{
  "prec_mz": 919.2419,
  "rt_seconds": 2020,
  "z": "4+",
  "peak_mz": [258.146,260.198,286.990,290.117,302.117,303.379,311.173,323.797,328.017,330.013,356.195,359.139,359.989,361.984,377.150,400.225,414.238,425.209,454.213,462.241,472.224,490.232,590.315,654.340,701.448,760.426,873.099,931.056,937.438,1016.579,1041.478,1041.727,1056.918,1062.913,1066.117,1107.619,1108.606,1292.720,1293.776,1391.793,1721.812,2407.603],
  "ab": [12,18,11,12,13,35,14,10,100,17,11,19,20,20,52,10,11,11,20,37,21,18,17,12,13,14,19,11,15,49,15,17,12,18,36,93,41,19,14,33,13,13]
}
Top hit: STMGLPVNNTLDNSVVTALNQIVGKPHLAVNTDLK (probable)
Chemical formula: C159H269N45O52S; Calculated mass: 3672.9509 Da; Mass error: -3.4 ppm; Share of listed intensity explained: 49%; Bond coverage: 10 of 34; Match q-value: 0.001; Measured neutral mass: 3672.938 Da; Order not fixed by the main ion series: S1-G4, P6-V15, T17-I22, G24-K25, P26-L28, A29-V30, N31-D33, L34-K35
Peak assignments:
m/z 260.20: y2 +LK
m/z 590.32: y5 +NTD
m/z 760.43: y7 +AV
m/z 1107.62: y10 +PHL
m/z 1292.72: y12 +GK
m/z 1391.79: y13 +V
m/z 1016.58: y19^2
m/z 1066.12: y20^2 +V
m/z 377.15: b4
m/z 490.23: b5 +L
m/z 302.12: b3-18
m/z 359.14: b4-18
m/z 472.22: b5-18
m/z 462.24: a5
m/z 290.12: TMG internal
m/z 311.17: PVN internal
m/z 356.20: LNQ internal

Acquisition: The proteins underwent trypsin digestion. These are HCD spectra acquired on Q Exactive HF.